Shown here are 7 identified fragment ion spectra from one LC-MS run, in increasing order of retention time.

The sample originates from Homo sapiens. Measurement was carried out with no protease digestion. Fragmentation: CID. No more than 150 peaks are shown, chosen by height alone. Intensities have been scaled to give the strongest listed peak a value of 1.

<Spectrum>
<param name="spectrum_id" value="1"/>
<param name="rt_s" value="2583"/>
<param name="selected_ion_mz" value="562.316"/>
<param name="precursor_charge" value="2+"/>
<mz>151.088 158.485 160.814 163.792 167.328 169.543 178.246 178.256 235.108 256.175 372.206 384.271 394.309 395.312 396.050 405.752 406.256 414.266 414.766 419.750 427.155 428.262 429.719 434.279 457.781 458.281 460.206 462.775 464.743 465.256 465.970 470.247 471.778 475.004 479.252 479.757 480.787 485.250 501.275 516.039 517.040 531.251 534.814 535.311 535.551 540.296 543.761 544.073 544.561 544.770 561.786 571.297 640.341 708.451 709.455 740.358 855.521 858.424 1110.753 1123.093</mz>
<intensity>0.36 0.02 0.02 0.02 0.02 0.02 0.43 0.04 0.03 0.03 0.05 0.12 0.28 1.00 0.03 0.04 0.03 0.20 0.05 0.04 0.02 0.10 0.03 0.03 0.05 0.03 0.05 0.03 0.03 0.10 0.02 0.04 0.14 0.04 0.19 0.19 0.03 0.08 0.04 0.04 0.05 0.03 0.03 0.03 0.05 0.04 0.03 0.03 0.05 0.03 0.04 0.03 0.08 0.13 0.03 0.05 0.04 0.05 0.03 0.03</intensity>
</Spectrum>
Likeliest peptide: RVKPNIFSY [0.90]
From protein: Pseudouridylate synthase 7 homolog (PUS7, Q96PZ0); Neutral mass: 1122.617 Da
Fragment matches: b8++ = 471.778; b6+ = 708.451; b3+ = 384.271; b7++ = 428.262; y6+ = 740.358; b7-NH3++ = 419.750; b7+ = 855.521; b8-H2O++ = 462.775; b6+ M+1 = 709.455; b2+ = 256.175

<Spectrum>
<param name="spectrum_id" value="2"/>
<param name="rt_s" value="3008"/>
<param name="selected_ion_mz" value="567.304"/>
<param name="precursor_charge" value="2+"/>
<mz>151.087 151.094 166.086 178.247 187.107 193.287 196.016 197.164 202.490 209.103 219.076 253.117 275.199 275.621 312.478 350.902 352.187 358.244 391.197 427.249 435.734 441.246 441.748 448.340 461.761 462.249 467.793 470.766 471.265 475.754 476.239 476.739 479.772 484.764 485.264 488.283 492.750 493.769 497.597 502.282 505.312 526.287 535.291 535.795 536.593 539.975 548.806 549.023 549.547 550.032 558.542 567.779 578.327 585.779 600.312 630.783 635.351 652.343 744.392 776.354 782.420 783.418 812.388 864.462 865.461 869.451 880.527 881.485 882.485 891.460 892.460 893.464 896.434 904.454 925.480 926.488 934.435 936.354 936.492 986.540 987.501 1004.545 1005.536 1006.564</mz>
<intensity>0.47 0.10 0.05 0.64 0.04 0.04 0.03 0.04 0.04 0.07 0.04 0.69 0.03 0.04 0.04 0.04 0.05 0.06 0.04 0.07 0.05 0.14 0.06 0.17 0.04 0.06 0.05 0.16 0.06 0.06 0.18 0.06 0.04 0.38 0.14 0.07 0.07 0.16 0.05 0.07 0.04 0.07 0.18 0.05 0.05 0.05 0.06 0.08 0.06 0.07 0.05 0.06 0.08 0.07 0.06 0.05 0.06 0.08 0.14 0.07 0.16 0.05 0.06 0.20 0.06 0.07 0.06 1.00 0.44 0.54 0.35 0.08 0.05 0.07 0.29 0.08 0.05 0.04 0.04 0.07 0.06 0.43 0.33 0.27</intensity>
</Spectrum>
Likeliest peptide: KTKGYGFVSF [0.99]
From protein: RNA-binding protein 42 (RBM42, Q9BTD8); Neutral mass: 1132.593 Da
Fragment matches: b8+ = 881.485; y2+ = 253.117; b8+ M+1 = 882.485; b9++ = 484.764; b8-NH3+ = 864.462; b7+ = 782.420; b9++ M+1 = 485.264; b8++ = 441.246; b5+ = 578.327; y8+ = 904.454; y7+ = 776.354; y9-H2O+ = 987.501; b8-NH3+ M+1 = 865.461; b8++ M+1 = 441.748; b3+ = 358.244; b9-H2O++ = 475.754; b6+ = 635.351; y3+ = 352.187; b7+ M+1 = 783.418; y1+ = 166.086; int GFVS = 391.197
Probably mixed in: KIFYKTVSF (2+), giving y6+ = 744.392; b7+ = 880.527; y7+ = 891.460; y8+ = 1004.545

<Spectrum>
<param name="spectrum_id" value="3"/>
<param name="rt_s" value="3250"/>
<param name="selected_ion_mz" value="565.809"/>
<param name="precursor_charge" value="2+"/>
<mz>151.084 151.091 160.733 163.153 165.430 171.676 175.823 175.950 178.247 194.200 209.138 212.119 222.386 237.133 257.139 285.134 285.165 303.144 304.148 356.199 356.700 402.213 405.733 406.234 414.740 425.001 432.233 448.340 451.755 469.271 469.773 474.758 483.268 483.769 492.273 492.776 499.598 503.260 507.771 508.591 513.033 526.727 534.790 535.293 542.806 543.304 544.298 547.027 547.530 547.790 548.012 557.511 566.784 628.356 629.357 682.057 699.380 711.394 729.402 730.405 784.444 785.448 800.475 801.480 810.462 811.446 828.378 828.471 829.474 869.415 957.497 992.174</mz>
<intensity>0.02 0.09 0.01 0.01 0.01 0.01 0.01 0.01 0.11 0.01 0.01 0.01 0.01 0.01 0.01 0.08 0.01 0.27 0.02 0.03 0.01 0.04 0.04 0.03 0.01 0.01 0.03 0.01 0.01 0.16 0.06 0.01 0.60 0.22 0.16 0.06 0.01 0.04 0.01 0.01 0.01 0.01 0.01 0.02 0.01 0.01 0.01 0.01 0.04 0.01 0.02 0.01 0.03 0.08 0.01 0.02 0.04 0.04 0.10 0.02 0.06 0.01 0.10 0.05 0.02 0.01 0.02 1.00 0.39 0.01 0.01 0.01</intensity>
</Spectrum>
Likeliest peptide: RQFPVTVHF [0.99]
From protein: Probable ATP-dependent RNA helicase DHX37 (DHX37, Q8IY37); Neutral mass: 1129.603 Da
Fragment matches: b7+ = 828.471; b8++ = 483.268; b7+ M+1 = 829.474; y2+ = 303.144; b8++ M+1 = 483.769; b6+ = 729.402; a7+ = 800.475; y2-H2O+ = 285.134; b5+ = 628.356; a7+ M+1 = 801.480; b7-H2O++ = 405.733; y4+ = 503.260; b6-H2O+ = 711.394; y6+ = 699.380; y3+ = 402.213; b6-H2O++ = 356.199; b3+ = 432.233; b7-H2O++ M+1 = 406.234; b6+ M+1 = 730.405; b7-H2O+ = 810.462; y2+ M+1 = 304.148; b7++ = 414.740; b5+ M+1 = 629.357; int VH = 237.133; b7-NH3+ = 811.446; b6-H2O++ M+1 = 356.700; int VH-CO = 209.138; b8-NH3++ = 474.758; b2+ = 285.165

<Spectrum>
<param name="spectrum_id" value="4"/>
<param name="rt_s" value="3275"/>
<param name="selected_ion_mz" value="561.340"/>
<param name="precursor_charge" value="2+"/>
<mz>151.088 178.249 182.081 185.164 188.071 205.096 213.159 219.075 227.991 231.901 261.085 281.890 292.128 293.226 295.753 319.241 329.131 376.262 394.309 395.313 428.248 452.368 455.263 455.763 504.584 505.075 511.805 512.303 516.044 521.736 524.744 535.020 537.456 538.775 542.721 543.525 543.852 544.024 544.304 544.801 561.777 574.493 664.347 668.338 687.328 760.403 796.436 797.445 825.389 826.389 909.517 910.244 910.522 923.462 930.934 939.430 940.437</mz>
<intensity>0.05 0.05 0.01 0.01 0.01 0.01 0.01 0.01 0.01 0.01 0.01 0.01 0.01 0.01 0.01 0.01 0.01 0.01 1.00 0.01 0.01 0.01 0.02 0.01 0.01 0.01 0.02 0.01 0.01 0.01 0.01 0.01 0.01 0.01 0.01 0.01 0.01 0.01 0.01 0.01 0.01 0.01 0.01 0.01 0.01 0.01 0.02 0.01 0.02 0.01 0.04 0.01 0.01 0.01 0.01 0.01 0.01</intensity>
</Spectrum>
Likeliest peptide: VLLKKTFSW [0.90]
From protein: Nucleotide sugar transporter SLC35D1 (SLC35D1, Q9NTN3); Neutral mass: 1120.665 Da
Fragment matches: y7+ = 909.517; y7++ = 455.263; y6+ = 796.436; y8++ = 511.805; y7+ M+1 = 910.522; y5+ = 668.338; y6+ M+1 = 797.445; a2+ = 185.164; y8++ M+1 = 512.303; y7++ M+1 = 455.763; b2+ = 213.159; y2+ = 292.128; y1+ = 205.096

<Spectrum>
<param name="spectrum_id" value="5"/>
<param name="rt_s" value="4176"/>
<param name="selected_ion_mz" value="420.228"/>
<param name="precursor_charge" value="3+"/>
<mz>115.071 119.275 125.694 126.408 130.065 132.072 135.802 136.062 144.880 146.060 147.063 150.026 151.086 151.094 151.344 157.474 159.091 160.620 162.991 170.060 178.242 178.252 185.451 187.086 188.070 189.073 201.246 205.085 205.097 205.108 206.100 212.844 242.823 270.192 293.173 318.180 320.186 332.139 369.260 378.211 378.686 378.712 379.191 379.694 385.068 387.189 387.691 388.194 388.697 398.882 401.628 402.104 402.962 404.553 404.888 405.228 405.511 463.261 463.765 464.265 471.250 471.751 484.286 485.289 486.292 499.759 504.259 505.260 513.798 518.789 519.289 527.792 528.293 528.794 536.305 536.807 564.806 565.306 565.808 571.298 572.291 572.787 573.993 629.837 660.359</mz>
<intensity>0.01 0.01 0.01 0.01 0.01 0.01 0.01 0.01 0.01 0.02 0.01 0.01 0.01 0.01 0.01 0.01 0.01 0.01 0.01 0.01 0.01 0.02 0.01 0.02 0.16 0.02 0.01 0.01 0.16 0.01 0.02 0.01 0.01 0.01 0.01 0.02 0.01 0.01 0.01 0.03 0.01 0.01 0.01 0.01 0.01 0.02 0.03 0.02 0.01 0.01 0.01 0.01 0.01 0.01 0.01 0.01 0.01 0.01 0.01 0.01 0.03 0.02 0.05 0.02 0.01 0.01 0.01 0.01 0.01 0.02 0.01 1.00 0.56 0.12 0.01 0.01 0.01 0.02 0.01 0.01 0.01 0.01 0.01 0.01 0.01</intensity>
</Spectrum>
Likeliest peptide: RLVDDRWLW [0.99]
From protein: F-box/LRR-repeat protein 12 (FBXL12, Q9NXK8); Neutral mass: 1257.662 Da
Fragment matches: b8++ = 527.792; b8++ M+1 = 528.293; y1+ = 205.097; b8++ M+2 = 528.794; b4+ = 484.286; b7++ = 471.250; b6++ = 378.211; b8-H2O++ = 518.789; b4+ M+1 = 485.289; y1-H2O+ = 187.086; y1+ M+1 = 206.100; b7++ M+1 = 471.751; y2+ = 318.180; b6++ M+1 = 378.712; y5-H2O++ = 379.191; b8-H2O++ M+1 = 519.289; imm(W) = 159.091; int DRWL = 571.298; y3+ = 504.259; b3+ = 369.260; b2+ = 270.192; y3+ M+1 = 505.260; p++ = 629.837; b4+ M+2 = 486.292; y5-H2O++ M+1 = 379.694; y4+ = 660.359

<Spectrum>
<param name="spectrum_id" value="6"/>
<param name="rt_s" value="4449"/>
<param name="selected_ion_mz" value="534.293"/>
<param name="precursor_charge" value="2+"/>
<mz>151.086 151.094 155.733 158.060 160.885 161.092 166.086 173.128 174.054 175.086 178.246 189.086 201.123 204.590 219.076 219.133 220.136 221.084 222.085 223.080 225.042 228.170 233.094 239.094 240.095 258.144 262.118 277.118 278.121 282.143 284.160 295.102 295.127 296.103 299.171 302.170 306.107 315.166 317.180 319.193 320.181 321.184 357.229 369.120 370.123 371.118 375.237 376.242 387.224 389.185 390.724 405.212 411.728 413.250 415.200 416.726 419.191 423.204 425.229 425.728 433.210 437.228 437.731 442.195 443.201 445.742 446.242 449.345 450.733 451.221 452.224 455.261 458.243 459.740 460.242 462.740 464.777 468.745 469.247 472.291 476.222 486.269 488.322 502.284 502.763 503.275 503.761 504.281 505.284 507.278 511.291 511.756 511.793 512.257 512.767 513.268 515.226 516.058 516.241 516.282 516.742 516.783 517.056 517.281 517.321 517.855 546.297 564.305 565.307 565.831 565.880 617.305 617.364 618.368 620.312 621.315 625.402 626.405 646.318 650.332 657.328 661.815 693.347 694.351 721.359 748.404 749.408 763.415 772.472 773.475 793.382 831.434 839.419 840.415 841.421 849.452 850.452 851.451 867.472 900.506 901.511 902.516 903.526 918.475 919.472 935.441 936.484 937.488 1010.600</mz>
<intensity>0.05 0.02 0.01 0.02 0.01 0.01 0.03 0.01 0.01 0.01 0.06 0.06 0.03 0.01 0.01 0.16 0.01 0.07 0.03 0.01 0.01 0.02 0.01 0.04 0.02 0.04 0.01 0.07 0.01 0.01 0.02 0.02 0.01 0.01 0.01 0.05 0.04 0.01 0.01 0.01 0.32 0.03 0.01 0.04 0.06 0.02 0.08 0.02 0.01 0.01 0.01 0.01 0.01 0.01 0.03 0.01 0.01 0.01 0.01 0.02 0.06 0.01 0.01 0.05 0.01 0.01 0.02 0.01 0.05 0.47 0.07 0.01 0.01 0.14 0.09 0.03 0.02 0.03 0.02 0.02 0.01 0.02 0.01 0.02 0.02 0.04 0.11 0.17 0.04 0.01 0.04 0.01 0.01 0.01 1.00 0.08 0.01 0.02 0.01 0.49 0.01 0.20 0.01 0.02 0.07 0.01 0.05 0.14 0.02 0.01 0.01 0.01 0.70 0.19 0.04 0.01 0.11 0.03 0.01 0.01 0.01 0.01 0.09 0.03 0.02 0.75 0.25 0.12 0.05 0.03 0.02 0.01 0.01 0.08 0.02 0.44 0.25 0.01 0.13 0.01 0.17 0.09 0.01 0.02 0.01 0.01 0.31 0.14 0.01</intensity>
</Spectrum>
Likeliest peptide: KVFELMTSL [0.99]
From protein: Proteasome activator complex subunit 1 (PSME1, Q06323); Neutral mass: 1066.571 Da
Fragment matches: b6+ = 748.404; b5+ = 617.364; y4+ = 451.221; b7+ = 849.452; y3+ = 320.181; b8+ = 936.484; b6+ M+1 = 749.408; b7+ M+1 = 850.452; b5+ M+1 = 618.368; b4+ = 504.281; y2+ = 219.133; b8-H2O++ = 459.740; b8+ M+1 = 937.488; y5+ = 564.305; b8-H2O++ M+1 = 460.242; y6+ = 693.347; b3+ = 375.237; y7+ = 840.415; int FE = 277.118; y4+ M+1 = 452.224; y4-H2O+ = 433.210; int TS = 189.086; y3-H2O+ = 302.170; y5-H2O+ = 546.297; b4+ M+1 = 505.284; b8++ = 468.745; y6+ M+1 = 694.351; y3+ M+1 = 321.184; y2-H2O+ = 201.123; b2+ = 228.170; y5+ M+1 = 565.307; b8-H2O+ = 918.475; y7+ M+1 = 841.421; b4-H2O+ = 486.269; b3+ M+1 = 376.242; b8++ M+1 = 469.247; int FE M+1 = 278.121; int TS-CO = 161.092; b8-H2O+ M+1 = 919.472; y2+ M+1 = 220.136; b7+ M+2 = 851.451; b7++ = 425.229; b7-H2O+ = 831.434; int MT = 233.094; b3-H2O+ = 357.229
Probably mixed in: KVGQIVFEF (2+), giving y1+ = 166.086; y2+ = 295.127; b4+ = 413.250; y3+ = 442.195; b6+ = 625.402; b7+ = 772.472; b8+ = 901.511

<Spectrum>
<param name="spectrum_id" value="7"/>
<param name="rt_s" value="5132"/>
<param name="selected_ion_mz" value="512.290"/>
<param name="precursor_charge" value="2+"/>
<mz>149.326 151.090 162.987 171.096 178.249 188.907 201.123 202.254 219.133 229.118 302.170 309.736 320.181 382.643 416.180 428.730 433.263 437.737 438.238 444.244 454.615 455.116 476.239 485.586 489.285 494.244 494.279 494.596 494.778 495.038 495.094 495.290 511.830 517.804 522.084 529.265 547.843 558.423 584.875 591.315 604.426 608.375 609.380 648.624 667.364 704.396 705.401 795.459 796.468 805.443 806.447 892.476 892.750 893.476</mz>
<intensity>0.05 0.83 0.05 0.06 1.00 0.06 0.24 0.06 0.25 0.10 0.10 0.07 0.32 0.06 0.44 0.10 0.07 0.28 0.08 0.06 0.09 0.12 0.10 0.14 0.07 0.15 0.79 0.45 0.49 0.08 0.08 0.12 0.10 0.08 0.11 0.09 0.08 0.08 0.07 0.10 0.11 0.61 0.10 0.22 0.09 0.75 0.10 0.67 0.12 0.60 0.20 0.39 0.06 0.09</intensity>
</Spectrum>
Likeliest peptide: DIKSFITSI [0.99]
From protein: Dihydropyrimidine dehydrogenase [NADP(+)] (DPYD, Q12882); Neutral mass: 1022.565 Da
Fragment matches: b6+ = 704.396; y7+ = 795.459; b7+ = 805.443; b8+ = 892.476; y3+ = 320.181; b8-H2O++ = 437.737; y2+ = 219.133; a2+ = 201.123; b7+ M+1 = 806.447; y7+ M+1 = 796.468; b2+ = 229.118; b5+ = 591.315; b6+ M+1 = 705.401; y3-H2O+ = 302.170; b8+ M+1 = 893.476; y6+ = 667.364; b8-H2O++ M+1 = 438.238; y4+ = 433.263; b4+ = 444.244
Probably mixed in: AVNPIIYSF (2+), giving y3+ = 416.180; b5+ = 495.290; y4+ = 529.265; b6+ = 608.375